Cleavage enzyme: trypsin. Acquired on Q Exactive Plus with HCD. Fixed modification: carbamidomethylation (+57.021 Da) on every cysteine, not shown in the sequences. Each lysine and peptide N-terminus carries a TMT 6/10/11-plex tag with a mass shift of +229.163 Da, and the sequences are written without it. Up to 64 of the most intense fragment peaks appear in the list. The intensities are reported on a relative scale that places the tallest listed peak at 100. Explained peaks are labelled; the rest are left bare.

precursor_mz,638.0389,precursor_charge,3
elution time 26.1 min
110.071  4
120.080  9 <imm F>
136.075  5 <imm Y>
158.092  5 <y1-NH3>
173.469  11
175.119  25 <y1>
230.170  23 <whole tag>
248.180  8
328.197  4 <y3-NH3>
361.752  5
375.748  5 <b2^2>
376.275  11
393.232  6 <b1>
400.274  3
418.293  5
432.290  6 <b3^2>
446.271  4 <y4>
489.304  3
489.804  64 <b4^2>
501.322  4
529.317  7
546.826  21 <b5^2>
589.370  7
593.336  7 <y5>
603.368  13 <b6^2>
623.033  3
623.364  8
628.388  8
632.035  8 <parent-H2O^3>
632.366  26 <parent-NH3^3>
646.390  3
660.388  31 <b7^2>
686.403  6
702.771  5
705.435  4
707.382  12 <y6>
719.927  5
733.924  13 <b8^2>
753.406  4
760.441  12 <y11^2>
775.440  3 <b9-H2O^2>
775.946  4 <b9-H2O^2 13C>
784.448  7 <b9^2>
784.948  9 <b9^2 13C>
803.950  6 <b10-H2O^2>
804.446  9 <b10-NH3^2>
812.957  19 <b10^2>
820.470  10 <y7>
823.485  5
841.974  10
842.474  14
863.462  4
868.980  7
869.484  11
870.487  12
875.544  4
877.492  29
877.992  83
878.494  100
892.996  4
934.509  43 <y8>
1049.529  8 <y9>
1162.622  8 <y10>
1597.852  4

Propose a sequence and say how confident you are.
YKLDNLNFTGLR
Reliability: 99%
Not ruled out: none in contention

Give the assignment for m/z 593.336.
m/z 593.336 corresponds to y5, i.e. the last 5 residues (FTGLR), charge 1+.

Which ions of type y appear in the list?
y1, y4, y5, y6, y7, y8, y9, y10 and y11.

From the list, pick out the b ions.
b1, b2, b3, b4, b5, b6, b7, b8, b9 and b10.

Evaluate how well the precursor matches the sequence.
A theoretical m/z of 638.0401 puts the error at -1.8 ppm.